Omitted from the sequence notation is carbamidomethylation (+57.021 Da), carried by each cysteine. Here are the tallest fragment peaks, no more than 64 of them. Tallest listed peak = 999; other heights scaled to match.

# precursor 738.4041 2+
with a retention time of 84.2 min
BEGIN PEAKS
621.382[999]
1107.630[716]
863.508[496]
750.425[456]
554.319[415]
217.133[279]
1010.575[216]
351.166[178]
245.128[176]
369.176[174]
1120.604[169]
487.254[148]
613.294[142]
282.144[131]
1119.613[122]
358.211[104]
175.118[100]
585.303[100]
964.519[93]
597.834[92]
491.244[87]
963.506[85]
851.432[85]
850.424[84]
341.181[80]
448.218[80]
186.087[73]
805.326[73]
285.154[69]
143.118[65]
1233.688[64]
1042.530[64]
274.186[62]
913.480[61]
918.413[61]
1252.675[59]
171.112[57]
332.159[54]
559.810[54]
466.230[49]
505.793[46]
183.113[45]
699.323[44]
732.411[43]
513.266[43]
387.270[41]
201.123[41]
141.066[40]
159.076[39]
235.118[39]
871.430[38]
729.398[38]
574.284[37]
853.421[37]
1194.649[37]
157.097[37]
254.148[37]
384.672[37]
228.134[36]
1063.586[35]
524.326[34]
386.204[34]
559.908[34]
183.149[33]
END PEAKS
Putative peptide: [-17.0265]-QVASPFLEPHLVR, very strong
PTMs: cyclisation to pyroglutamate on the N-terminus | Elemental formula: C69H106N18O18 | Theoretical neutral mass: 1474.7932 Da | Intensity explained: 76% | Bond coverage: 10 of 12 | Precursor neutral mass: 1474.794 Da
Identified fragments:
BEGIN PEAKS
621.382[999] <y(5)+>
1107.630[716] <y(9)+>
863.508[496] <y(7)+>
750.425[456] <y(6)+>
554.319[415] <y(9)++>
217.133[279] <PF-CO internal>
1010.575[216] <y(8)+>
351.166[178] <b(4)-H2O+>
245.128[176] <PF internal>
369.176[174] <b(4)+>
1120.604[169] <?>
487.254[148] <PFLE internal>
613.294[142] <b(6)+>
282.144[131] <b(3)+>
1119.613[122] <?>
358.211[104] <PFL internal>
175.118[100] <y(1)+>
585.303[100] <a(6)+>
964.519[93] <?>
597.834[92] <y(10)++>
491.244[87] <?>
963.506[85] <?>
851.432[85] <?>
850.424[84] <?>
341.181[80] <a(4)+>
448.218[80] <b(5)-H2O+>
186.087[73] <?>
805.326[73] <?>
285.154[69] <?>
143.118[65] <VA-CO internal>
1233.688[64] <?>
1042.530[64] <?>
274.186[62] <y(2)+>
913.480[61] <?>
918.413[61] <?>
1252.675[59] <?>
171.112[57] <VA internal>
332.159[54] <SPF internal>
559.810[54] <?>
466.230[49] <b(5)+>
505.793[46] <y(8)++>
183.113[45] <a(2)+>
699.323[44] <?>
732.411[43] <y(6)-H2O+>
513.266[43] <?>
387.270[41] <y(3)+>
201.123[41] <?>
141.066[40] <AS-H2O internal>
159.076[39] <AS internal>
235.118[39] <PH internal>
871.430[38] <?>
729.398[38] <precursor-H2O++>
574.284[37] <?>
853.421[37] <?>
1194.649[37] <y(10)+>
157.097[37] <?>
254.148[37] <a(3)+>
384.672[37] <?>
228.134[36] <?>
1063.586[35] <?>
524.326[34] <y(4)+>
386.204[34] <?>
559.908[34] <?>
183.149[33] <?>
END PEAKS

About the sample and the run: The sample derives from Homo sapiens. Fragmentation | HCD.